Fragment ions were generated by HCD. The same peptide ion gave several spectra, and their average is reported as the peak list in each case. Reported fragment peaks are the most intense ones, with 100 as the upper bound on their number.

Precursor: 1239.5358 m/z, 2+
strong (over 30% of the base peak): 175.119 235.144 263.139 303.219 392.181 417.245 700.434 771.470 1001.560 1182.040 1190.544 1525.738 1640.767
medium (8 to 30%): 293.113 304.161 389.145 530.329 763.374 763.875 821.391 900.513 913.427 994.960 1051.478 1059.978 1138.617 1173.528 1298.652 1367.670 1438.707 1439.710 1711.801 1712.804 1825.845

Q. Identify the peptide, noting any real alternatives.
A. VYEYNADSAS[Phospho]C[Carbamidomethyl]HTEAGLILER, 0.90; or VYEYNADS[Phospho]ASC[Carbamidomethyl]HTEAGLILER, 0.10
Too few site-determining ions to place the modification firmly.

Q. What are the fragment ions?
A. 175.12 y1, 235.14 a2, 263.14 b2, 293.11 YE internal, 304.16 y2, 392.18 b3, 417.25 y3, 530.33 y4, 700.43 y6, 763.37 y14-H3PO4++, 763.88 y14-H3PO4++ iso1, 771.47 y7, 900.51 y8, 913.43 y17-H3PO4++, 994.96 y18-H3PO4++, 1001.56 y9, 1138.62 y10, 1190.54 precursor-H3PO4++, 1298.65 y11, 1367.67 y12-H3PO4, 1438.71 y13-H3PO4, 1439.71 y13-H3PO4 iso1, 1525.74 y14-H3PO4, 1640.77 y15-H3PO4, 1711.80 y16-H3PO4, 1712.80 y16-H3PO4 iso1, 1825.85 y17-H3PO4

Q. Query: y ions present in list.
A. y1, y2, y3, y4, y6, y7, y8, y9, y10 and y11.